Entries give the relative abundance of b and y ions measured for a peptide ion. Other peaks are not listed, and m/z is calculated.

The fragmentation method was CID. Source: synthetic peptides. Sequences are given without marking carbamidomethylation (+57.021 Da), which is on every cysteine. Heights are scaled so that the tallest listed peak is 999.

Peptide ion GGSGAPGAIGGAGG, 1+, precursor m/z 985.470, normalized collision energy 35
* 318.141|2 (y5)
* 330.141|1 (b5)
* 427.194|4 (b6)
* 431.225|25 (y6)
* 484.215|5 (b7)
* 502.262|12 (y7)
* 555.252|49 (b8)
* 559.283|3 (y8)
* 656.336|999 (y9)
* 668.336|184 (b9)
* 725.358|60 (b10)
* 727.373|37 (y10)
* 782.379|57 (b11)
* 784.395|47 (y11)
* 853.416|288 (b12)
* 871.427|31 (y12)
* 910.438|95 (b13)
* 928.448|3 (y13)

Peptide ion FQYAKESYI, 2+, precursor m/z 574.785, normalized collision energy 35
* 276.134|423 (b2)
* 295.165|80 (y2)
* 320.171|1 (y5^2)
* 382.197|12 (y3)
* 384.190|2 (b6^2)
* 437.221|8 (y7^2)
* 439.198|119 (b3)
* 501.251|41 (y8^2)
* 509.237|243 (b8^2)
* 510.235|99 (b4)
* 511.240|59 (y4)
* 638.330|37 (b5)
* 639.335|78 (y5)
* 710.372|207 (y6)
* 767.372|19 (b6)
* 854.404|102 (b7)
* 873.435|999 (y7)
* 1001.494|4 (y8)
* 1017.468|219 (b8)

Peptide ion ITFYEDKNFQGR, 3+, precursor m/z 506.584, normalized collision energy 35
* 175.119|4 (y1)
* 215.139|204 (b2)
* 232.140|20 (y2)
* 254.137|10 (y4^2)
* 311.159|20 (y5^2)
* 360.199|62 (y3)
* 362.207|10 (b3)
* 375.206|22 (y6^2)
* 449.221|6 (b7^2)
* 497.241|47 (y8^2)
* 507.267|2 (y4)
* 525.271|14 (b4)
* 578.773|166 (y9^2)
* 579.777|302 (b9^2)
* 621.310|27 (y5)
* 643.806|64 (b10^2)
* 652.307|999 (y10^2)
* 672.317|3 (b11^2)
* 702.831|363 (y11^2)
* 749.405|7 (y6)
* 769.340|9 (b6)
* 864.432|5 (y7)
* 897.435|12 (b7)
* 993.475|2 (y8)
* 1011.478|9 (b8)
* 1156.538|1 (y9)
* 1158.547|1 (b9)

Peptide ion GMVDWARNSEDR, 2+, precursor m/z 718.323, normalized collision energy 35
* 288.138|7 (b3)
* 290.146|120 (y2)
* 388.686|15 (y6^2)
* 403.165|18 (b4)
* 419.188|13 (y3)
* 424.204|22 (y7^2)
* 465.716|7 (b8^2)
* 506.221|29 (y4)
* 509.232|33 (b9^2)
* 517.244|999 (y8^2)
* 574.758|19 (y9^2)
* 589.244|38 (b5)
* 620.263|72 (y5)
* 624.292|29 (y10^2)
* 631.267|32 (b11^2)
* 660.281|34 (b6)
* 689.812|64 (y11^2)
* 776.365|5 (y6)
* 816.382|32 (b7)
* 847.402|13 (y7)
* 930.425|28 (b8)
* 1017.457|54 (b9)
* 1033.481|5 (y8)
* 1146.500|211 (b10)
* 1148.508|4 (y9)
* 1261.527|408 (b11)